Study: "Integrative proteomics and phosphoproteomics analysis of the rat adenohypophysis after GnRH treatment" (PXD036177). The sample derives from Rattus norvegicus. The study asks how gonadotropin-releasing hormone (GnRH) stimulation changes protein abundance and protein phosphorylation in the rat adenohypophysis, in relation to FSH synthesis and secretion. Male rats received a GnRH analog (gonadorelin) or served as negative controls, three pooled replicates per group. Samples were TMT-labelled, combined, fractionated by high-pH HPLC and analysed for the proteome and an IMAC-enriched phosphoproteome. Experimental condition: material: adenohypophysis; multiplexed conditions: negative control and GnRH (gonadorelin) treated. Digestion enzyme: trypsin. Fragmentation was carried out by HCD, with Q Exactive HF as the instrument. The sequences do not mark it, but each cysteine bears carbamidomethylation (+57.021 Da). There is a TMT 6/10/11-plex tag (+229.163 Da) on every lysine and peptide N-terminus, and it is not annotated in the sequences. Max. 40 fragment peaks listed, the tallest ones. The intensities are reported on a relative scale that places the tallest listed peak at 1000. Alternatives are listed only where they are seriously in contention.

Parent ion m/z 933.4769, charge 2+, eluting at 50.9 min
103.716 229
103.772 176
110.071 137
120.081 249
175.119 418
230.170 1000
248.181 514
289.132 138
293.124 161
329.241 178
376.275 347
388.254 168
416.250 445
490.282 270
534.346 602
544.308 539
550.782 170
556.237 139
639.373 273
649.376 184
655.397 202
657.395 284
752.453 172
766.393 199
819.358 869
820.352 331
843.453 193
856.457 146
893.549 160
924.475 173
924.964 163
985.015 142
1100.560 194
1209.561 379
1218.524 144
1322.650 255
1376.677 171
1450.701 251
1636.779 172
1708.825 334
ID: WQIGEQEFEALMR
Assignment confidence: 99%
Calculated mass: 1864.9345 Da
Mass error: +2.6 ppm
Matched intensity: 49%
Bond coverage: 7 of 12
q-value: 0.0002
Fragment ions: {"175.12": "y1", "490.28": "y4", "766.39": "y6", "1209.56": "y10", "1322.65": "y11", "1450.70": "y12", "416.25": "b1", "544.31": "b2", "657.40": "b3", "843.45": "b5", "1100.56": "b7", "1376.68": "b9", "289.13": "y2-NH3", "388.25": "a1", "924.48": "p-H2O^2+", "924.96": "p-NH3^2+", "120.08": "F immonium", "230.17": "intact tag"}